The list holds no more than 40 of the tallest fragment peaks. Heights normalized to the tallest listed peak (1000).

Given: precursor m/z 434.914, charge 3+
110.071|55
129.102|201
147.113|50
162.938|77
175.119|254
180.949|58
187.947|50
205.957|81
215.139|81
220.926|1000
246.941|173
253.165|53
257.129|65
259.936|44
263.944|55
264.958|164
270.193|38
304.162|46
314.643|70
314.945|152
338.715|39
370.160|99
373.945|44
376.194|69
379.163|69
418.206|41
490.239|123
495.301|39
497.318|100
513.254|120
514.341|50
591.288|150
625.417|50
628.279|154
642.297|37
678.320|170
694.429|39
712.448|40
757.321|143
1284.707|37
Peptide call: LRVQKSTWER 0.99
Modified residues: none
Matched intensity: 24%
Bond coverage: 7 of 9
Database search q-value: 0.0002
Measured neutral mass: 1301.720 Da
Order not shown by the fragments: L1-R2, V3-Q4
Assigned peaks:
y1	175.119
y5	678.320
y4	591.288
y3	490.239
b4	497.318
b2-NH3	253.165
b5	625.417
y2	304.162
b6	712.448
b6-H2O	694.429
b2	270.193

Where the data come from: Taxonomy: Mus musculus. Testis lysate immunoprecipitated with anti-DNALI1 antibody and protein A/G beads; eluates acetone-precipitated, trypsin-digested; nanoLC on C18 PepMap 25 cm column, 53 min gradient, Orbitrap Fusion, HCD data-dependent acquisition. Sample conditions: material: testis; genotype: wild type; treatment: anti-DNALI1 immunoprecipitation; extract: anti-DNALI1 immunoprecipitate; method: Orbitrap Fusion HCD DDA. The proteins underwent trypsin digestion. Processing: isotope clusters collapsed and converted to charge 1; other peaks left as measured.